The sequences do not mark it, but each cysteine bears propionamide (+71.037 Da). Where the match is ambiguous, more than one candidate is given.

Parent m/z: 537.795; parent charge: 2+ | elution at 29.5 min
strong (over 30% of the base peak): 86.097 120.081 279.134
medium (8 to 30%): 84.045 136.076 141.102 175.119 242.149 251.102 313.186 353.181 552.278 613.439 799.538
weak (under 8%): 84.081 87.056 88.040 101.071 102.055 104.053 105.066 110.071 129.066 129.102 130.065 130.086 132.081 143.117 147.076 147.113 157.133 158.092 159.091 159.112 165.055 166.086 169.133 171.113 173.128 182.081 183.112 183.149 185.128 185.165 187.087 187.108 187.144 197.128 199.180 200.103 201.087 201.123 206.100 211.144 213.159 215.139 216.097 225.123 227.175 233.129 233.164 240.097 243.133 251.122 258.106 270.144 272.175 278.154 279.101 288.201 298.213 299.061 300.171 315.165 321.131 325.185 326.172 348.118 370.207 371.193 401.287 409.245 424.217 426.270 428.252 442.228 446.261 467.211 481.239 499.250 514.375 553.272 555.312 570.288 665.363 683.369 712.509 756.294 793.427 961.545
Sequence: QLAEEILMK
Confidence: toss-up
Measured neutral mass: 1073.575 Da
Explained peaks: 147.113 (y1), 278.154 (y2), 242.149 (b2), 313.186 (b3), 442.228 (b4), 129.102 (y1-H2O), 130.086 (y1-NH3), 225.123 (b2-NH3), 424.217 (b4-H2O), 101.071 (a1), 84.045 (imm. E-H2O), 84.081 (imm. K-NH3), 86.097 (imm. L/I), 102.055 (imm. E), 104.053 (imm. M)

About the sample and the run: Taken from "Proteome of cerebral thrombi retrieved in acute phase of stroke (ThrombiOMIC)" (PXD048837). Organism: Homo sapiens. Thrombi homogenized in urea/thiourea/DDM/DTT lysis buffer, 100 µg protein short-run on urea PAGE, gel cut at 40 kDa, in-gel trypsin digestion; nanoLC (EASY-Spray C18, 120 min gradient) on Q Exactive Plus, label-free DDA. Recorded for this sample: material: cerebral thrombus; clinical group: acute ischemic stroke with large vessel occlusion; treatment: mechanical thrombectomy; extract: gel portion 130-40 kDa, in-gel tryptic digest. Protease used: trypsin. Ion dissociation was performed by HCD.